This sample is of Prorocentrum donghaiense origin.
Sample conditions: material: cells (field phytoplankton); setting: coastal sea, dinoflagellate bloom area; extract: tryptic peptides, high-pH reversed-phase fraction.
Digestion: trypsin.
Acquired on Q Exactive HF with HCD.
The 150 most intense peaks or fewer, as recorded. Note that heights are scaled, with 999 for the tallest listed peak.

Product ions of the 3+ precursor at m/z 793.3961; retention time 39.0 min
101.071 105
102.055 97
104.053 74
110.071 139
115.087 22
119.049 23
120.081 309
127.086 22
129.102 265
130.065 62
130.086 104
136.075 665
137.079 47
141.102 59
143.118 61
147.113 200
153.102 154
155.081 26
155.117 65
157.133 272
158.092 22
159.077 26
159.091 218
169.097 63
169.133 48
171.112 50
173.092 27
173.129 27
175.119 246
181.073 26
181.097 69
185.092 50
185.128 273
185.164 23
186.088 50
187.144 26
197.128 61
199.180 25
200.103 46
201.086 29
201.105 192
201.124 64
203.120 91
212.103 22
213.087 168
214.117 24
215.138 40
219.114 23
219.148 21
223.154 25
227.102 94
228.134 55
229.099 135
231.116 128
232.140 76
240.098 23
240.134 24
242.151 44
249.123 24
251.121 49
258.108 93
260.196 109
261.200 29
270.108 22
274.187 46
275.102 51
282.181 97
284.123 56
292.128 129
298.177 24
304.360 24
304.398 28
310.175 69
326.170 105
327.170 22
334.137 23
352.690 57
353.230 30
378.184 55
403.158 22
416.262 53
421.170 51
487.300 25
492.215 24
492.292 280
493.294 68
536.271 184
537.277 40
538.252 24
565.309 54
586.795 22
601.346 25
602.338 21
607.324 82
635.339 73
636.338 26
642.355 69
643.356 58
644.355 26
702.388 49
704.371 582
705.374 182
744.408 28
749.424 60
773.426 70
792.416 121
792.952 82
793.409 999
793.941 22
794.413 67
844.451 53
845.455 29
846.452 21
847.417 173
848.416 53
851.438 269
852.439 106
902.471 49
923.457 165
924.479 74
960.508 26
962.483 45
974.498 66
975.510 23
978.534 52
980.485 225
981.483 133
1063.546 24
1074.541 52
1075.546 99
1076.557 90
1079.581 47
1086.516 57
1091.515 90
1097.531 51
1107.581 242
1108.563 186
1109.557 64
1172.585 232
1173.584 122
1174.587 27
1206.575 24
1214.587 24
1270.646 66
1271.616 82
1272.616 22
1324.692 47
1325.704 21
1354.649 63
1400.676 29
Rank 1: LAPVRPDGTAEYQEFPDAFVR
Confidence in the match: high, 99%
Mods: none | Calculated monoisotopic mass: 2377.1703 Da | Explained intensity: 45% | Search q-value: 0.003 | From protein: Tetratricopeptide repeat protein (PCOR1329_LOCUS13068, A0ABN9QSN9) | Residues: 163-183 | Observed mass: 2377.166 Da
Marked peaks:
ion	m/z
y1 +R	175.119
y2 +V	274.187
y4 +AF	492.292
y5 +D	607.324
y6 +P	704.371
y6^2+	352.690
y7 +F	851.438
y8 +E	980.485
y10 +YQ	1271.616
y19^2+	1097.531
b2 +LA	185.128
b3 +P	282.181
b7	749.424
b10 +GTA	978.534
b11 +E	1107.581
b12 +Y	1270.646
y1-NH3	158.092
y9-NH3	1091.515
a2	157.133
a11	1079.581
internal AP-CO	141.102
internal TA-H2O	155.081
internal GT	159.077
internal AP	169.097
internal PV-CO	169.133
internal TA	173.092
internal PD-CO	185.092
internal PV	197.128
internal AE	201.086
internal PD	213.087
internal AF	219.114
internal QE-H2O	240.098
internal QE	258.108
internal PDG	270.108
internal PDA	284.123
internal YQ	292.128
internal DAF	334.137
internal PVR	353.230
internal EYQ-H2O	403.158
internal EYQ	421.170
internal PVRPD	565.309
imm Q	101.071
imm E	102.055
imm F	120.081
imm Y	136.075
imm Y isotope	137.079
y4 isotope	493.294
y6 isotope	705.374
y7 isotope	852.439
y8 isotope	981.483
y10 isotope	1272.616